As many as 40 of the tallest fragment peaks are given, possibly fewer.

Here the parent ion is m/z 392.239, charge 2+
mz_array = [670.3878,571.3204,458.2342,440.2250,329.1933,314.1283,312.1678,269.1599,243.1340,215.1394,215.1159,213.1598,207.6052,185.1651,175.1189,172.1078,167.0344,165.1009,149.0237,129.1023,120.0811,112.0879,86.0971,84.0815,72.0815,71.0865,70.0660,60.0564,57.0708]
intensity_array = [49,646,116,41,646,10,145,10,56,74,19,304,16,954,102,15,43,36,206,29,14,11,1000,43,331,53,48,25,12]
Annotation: [(70.0660, "imm. P"), (72.0815, "imm. V"), (86.0971, "imm. L/I"), (112.0879, "imm. R-NH3"), (175.1189, "y1+"), (185.1651, "a2+"), (213.1598, "b2+"), (215.1159, "y2-NH3+"), (215.1394, "int(LE-CO)"), (243.1340, "int(LE)"), (312.1678, "y3-NH3+"), (329.1933, "y3+"), (440.2250, "y4-H2O+"), (458.2342, "y4+"), (571.3204, "y5+"), (670.3878, "y6+")]
Best candidate: LVLEPGR
Certainty: 99%
Competing matches: none close
Formula: C35H62N10O10 | Intensity explained: 90% | Bonds covered: 5 of 6 | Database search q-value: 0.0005 | Protein's organism: Homo sapiens

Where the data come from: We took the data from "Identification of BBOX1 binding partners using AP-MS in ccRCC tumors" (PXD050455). The origin of the sample is Homo sapiens. Sample details: material: cell-derived xenograft tumor; extract: HA-agarose immunoprecipitate, tryptic digest. Digestion enzyme: trypsin. For these measurements the instrument was Q Exactive HF and fragmentation was done by HCD.